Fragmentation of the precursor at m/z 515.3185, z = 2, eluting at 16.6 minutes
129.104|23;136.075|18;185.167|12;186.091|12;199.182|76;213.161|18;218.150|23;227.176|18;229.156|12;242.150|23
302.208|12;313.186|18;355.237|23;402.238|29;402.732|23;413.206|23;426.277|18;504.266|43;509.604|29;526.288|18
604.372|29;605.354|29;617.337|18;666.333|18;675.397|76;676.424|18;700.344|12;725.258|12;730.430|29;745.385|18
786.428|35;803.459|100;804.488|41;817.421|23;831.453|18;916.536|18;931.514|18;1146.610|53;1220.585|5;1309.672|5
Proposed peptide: LLQASSLVAK
Conf.: 98%
PTMs: none
Mass error: -0.5 ppm
Matched intensity: 52%
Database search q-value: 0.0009
Measured neutral mass: 1028.622 Da
Stretches of unproven order: S5-V8, A9-K10
Peak assignments:
mz,ion
218.150,y2
604.372,y6
675.397,y7
803.459,y8
402.238,y8²⁺
916.536,y9
227.176,b2
355.237,b3
426.277,b4
129.104,y1-H2O
786.428,y8-NH3
199.182,a2
185.167,internal-LV-CO
213.161,internal-LV
242.150,internal-LQ
313.186,internal-LQA

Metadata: Experimental condition: organism: Schwanniomyces etchellsii; strain: CECT 11406; material: yeast cells. Proteins were digested with trypsin. The mass spectrometer used for acquisition was TripleTOF 6600+.